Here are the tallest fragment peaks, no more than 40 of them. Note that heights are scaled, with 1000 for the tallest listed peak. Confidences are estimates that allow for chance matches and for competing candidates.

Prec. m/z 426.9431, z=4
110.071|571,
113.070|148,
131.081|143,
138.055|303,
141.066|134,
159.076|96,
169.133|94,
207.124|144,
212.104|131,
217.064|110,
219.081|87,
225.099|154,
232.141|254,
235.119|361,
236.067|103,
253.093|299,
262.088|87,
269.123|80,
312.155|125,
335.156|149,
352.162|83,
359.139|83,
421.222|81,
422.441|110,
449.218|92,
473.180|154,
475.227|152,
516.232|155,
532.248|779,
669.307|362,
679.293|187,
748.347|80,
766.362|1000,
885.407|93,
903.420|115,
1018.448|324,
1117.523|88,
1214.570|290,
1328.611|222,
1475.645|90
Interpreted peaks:
232.141: y2 +GR
475.227: y5 +GGE
532.248: y6 +G
669.307: y7 +H
335.156: y7++
766.362: y8 +P
903.420: y9 +H
1018.448: y10 +D
1117.523: y11 +V
1214.570: y12 +P
1328.611: y13 +N
1475.645: y14 +M(+15.99)
516.232: y15+++ +A
159.076: b2 +GT
748.347: y8-H2O
885.407: y9-H2O
141.066: b2-H2O
212.104: b3-H2O
359.139: b4-H2O
473.180: b5-H2O
131.081: a2
422.441: prec-H2O++++
207.124: int(HP-CO)
219.081: int(AM(+15.99))
225.099: int(DH-CO)
235.119: int(HP)
253.093: int(DH)
262.088: int(M(+15.99)N)
312.155: int(PVD)
352.162: int(VDH)
449.218: int(PVDH)
110.071: Imm-H
Rank 1: GTAM(+15.99)NPVDHPHGGGEGR
Estimated probability: 0.99
Modifications: oxidation on M4 | Elemental formula: C68H105N25O25S | Precursor error: -0.1 ppm | Observed mass: 1703.743 Da

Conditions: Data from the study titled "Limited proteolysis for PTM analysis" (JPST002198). Protease for the digest: trypsin. Recorded on TripleTOF 5600.